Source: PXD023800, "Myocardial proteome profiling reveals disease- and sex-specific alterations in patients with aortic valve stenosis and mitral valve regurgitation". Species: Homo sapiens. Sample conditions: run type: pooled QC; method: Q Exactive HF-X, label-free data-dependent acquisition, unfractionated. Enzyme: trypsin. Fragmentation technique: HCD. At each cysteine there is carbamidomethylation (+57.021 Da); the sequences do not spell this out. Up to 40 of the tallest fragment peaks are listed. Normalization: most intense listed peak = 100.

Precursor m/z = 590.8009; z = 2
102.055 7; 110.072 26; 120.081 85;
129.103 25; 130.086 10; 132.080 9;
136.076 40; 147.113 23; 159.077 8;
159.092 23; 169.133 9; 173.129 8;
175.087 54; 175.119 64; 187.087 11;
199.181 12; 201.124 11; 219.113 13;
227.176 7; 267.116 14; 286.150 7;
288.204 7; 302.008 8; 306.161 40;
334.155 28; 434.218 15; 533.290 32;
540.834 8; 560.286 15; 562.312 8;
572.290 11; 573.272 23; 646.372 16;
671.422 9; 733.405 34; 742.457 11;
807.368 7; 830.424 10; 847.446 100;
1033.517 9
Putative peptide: FWNSIVMQR
Confidence: confident, 99%
PTMs: none; Calculated mass: 1179.5859 Da; Explained intensity: 56%; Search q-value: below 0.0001; Neutral mass: 1179.587 Da
Peak labels: 120.081 (immonium F); 159.092 (immonium W); 173.129 (int SI-CO); 175.119 (y1+); 201.124 (int SI); 286.150 (y2-NH3+); 306.161 (a2+); 334.155 (b2+); 434.218 (y3+); 533.290 (y4+); 646.372 (y5+); 733.405 (y6+); 830.424 (y7-NH3+); 847.446 (y7+); 1033.517 (y8+)